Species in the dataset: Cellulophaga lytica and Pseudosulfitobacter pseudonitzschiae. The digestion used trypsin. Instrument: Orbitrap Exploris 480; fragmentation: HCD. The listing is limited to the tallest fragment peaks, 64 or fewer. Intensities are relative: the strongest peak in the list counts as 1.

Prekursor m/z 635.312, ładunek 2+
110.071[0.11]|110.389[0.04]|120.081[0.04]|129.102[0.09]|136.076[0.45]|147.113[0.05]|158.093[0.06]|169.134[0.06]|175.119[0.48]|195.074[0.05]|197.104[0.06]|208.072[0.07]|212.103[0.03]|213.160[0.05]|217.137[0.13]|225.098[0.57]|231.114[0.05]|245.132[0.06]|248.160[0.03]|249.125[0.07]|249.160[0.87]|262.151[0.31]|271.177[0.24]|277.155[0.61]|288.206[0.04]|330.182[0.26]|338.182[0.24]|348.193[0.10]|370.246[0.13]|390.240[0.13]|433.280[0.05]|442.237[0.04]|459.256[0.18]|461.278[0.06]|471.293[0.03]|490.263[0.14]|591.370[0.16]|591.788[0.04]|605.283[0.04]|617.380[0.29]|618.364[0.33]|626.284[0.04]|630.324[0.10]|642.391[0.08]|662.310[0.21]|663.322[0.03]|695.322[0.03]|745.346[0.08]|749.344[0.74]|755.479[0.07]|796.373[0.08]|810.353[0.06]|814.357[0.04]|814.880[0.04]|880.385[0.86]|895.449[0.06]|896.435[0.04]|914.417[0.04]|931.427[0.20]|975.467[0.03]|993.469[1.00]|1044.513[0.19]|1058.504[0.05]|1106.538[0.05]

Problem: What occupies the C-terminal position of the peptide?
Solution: R, arginine.

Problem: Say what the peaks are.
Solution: 136.08: immonium Y | 158.09: y(1)-NH3 | 175.12: y(1) | 217.14: internal-IM-CO | 245.13: internal-IM | 249.16: a(2) | 262.15: y(2) | 277.16: b(2) | 390.24: b(3) | 490.26: y(4) | 662.31: y(6) | 749.34: y(7) | 880.39: y(8) | 993.47: y(9)

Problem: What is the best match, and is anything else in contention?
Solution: YIIMSGDIDSR
Assignment confidence: 99%

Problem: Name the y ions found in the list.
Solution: y1, y2, y4, y6, y7, y8 and y9.

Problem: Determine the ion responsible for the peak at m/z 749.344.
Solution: You are looking at y(7) at m/z 749.344, which corresponds to the last 7 residues (SGDIDSR), charge 1+.

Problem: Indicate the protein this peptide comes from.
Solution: Peptidase M28 (Celly_2538, F0RIL1, Cellulophaga lytica), residues 125 to 135.

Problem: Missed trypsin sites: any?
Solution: No missed cleavages.